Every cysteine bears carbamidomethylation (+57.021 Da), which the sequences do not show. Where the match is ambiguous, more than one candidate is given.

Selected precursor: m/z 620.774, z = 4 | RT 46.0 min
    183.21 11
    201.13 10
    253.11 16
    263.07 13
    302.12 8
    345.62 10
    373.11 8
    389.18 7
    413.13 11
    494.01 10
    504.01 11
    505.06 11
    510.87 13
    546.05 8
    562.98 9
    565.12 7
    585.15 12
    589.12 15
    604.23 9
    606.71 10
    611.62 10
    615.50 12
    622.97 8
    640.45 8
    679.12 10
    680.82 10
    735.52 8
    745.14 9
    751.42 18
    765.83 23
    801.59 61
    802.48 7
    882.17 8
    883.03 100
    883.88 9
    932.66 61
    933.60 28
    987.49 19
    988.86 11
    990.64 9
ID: LDDCIVYASGRPCPMCHAAMR
Match probability: 99%
Modified residues: only the fixed ones; Chemical formula: C101H162N32O31S5; Calculated monoisotopic mass: 2479.0687 Da; Explained intensity: 52%; Cleavages seen: 8 of 20; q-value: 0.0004
Peaks accounted for: 585.15: y5, 745.14: y6, 765.83: y13^2, 801.59: y14^2, 883.03: y15^2, 932.66: y16^2, 988.86: y17^2, 751.42: y19^3, 504.01: b4, 201.13: a2, 589.12: y15^3 or a5

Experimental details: Sample source (organism): Methylorubrum extorquens PA1. Experimental condition: strain: PA1; material: bacterial cells. Digestion protease: trypsin. Peptides were fragmented with HCD and the spectra were recorded on Orbitrap Fusion. Low-resolution MS/MS; allow 0.5 m/z on fragment masses.